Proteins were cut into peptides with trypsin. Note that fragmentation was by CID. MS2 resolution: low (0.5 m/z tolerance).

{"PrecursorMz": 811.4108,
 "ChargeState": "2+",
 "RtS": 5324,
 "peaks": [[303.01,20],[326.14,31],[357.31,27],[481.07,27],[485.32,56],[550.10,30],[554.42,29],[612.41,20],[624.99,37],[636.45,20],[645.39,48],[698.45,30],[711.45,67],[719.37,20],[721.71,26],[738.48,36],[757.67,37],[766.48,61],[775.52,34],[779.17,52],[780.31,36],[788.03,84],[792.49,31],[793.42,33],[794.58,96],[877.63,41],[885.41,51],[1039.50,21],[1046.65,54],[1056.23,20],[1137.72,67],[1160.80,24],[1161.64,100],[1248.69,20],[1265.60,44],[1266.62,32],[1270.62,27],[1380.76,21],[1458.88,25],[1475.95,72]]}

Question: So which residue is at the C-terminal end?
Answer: Lysine, i.e. K.

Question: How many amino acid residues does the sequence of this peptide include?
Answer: Number of residues: 14.

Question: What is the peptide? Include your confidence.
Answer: SIFLDAM(+15.99)EDVQPLK [very strong, 99%]

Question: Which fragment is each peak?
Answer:
* 357.31 = y3
* 485.32 = y4
* 711.45 = y12^2
* 794.58 = b7
* 1046.65 = y9
* 1137.72 = b10
* 1161.64 = y10
* 1248.69 = b11-17
* 1265.60 = b11
* 1266.62 = b11 13C
* 1458.88 = b13-17
* 1475.95 = b13

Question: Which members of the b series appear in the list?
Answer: b7, b10, b11 and b13.

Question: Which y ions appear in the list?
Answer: y3, y4, y9, y10 and y12.

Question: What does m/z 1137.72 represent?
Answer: Ion: b10. m/z: 1137.72. Corresponds to the first 10 residues (SIFLDAMEDV), charge 1+.

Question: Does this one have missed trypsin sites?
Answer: It has none.